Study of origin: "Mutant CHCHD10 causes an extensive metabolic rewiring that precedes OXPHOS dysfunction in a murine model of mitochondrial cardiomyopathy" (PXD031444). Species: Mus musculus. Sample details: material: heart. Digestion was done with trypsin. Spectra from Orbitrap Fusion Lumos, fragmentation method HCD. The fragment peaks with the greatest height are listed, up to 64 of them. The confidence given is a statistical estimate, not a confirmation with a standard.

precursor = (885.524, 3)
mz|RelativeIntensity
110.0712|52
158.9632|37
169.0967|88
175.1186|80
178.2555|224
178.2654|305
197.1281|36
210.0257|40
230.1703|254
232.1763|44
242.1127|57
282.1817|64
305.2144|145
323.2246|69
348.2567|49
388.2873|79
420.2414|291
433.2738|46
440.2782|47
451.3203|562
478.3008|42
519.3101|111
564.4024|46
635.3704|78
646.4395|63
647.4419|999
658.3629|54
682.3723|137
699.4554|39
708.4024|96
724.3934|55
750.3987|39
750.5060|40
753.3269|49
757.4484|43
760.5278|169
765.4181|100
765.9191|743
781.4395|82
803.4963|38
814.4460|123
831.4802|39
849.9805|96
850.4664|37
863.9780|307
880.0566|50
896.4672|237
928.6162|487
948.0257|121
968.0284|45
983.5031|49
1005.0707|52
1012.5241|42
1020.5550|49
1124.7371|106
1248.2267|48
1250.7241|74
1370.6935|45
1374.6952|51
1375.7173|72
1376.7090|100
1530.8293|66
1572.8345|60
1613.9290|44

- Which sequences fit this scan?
  [+304.2071]-DVYVDSK[+304.2071]DPVPALPVK[+304.2071] - firm, 99%

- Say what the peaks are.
  y3 = 647.4419 | b8^2 = 765.9191 | y1 = 451.3203 | y6 = 928.6162 | b10^2 = 863.9780 | b1 = 420.2414 | b5 = 896.4672 | y4 = 760.5278 | tag ion = 305.2144 | b3 = 682.3723 | b9^2 = 814.4460 | b12^2 = 948.0257 | b2 = 519.3101 | y8 = 1124.7371 | b7^2 = 708.4024 | int PA = 169.0967 | b4 = 781.4395 | int DSK[+304.2071] = 635.3704 | b8 = 1530.8293 | int PAL = 282.1817 | y11^2 = 880.0566 | b6 = 983.5031 | int PVPAL = 478.3008 | int DSK[+304.2071]D = 750.3987 | int PV = 197.1281